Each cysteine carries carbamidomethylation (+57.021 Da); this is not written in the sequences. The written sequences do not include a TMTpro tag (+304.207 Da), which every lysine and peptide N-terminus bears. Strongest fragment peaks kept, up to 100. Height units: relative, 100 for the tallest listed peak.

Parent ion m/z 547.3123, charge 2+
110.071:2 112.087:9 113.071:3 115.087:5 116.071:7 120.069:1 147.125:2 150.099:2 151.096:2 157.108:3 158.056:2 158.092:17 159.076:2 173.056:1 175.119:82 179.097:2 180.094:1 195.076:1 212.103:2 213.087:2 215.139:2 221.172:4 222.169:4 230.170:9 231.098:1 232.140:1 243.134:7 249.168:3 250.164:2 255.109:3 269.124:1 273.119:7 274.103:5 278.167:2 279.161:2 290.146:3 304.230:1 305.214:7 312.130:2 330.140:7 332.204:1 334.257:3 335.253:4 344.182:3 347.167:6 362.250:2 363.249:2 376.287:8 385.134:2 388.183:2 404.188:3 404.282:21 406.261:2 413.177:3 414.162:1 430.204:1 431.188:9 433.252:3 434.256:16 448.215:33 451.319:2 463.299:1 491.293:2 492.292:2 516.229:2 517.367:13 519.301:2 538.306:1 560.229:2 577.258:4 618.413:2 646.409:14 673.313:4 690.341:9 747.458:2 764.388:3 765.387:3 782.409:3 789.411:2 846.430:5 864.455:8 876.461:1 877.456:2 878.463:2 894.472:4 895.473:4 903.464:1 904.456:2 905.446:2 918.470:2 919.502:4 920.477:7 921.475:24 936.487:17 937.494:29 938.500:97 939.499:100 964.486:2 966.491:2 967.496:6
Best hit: VLETGDR
Certainty: 99%
Mods: only the fixed ones
Elemental formula: C40[13C]7H81N11[15N]2O16
Calculated mass: 1092.6100 Da
Error: +0.1 ppm
Bond coverage: 6 of 6
Species: Homo sapiens
Fragment annotation: 175.119 y1; 448.215 y4; 404.282 b1; 158.092 y1-NH3; 646.409 b3; 517.367 b2; 431.188 y4-NH3; 690.341 y6; 112.087 imm R-NH3; 376.287 a1; 273.119 y2-NH3; 305.214 cleaved tag; 330.140 y3-NH3; 347.167 y3; 274.103 int TGD; 919.502 b6; 577.258 y5; 673.313 y6-NH3; 344.182 int LET; 157.108 y1-H2O; 290.146 y2; 560.229 y5-NH3; 618.413 a3; 747.458 b4; 538.306 precursor-H2O(2+); 430.204 y4-H2O

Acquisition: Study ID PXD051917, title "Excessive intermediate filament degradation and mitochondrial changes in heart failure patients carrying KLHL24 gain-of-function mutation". Material from Homo sapiens was analysed. Cleavage enzyme: trypsin. Instrument: Orbitrap Exploris 480, HCD.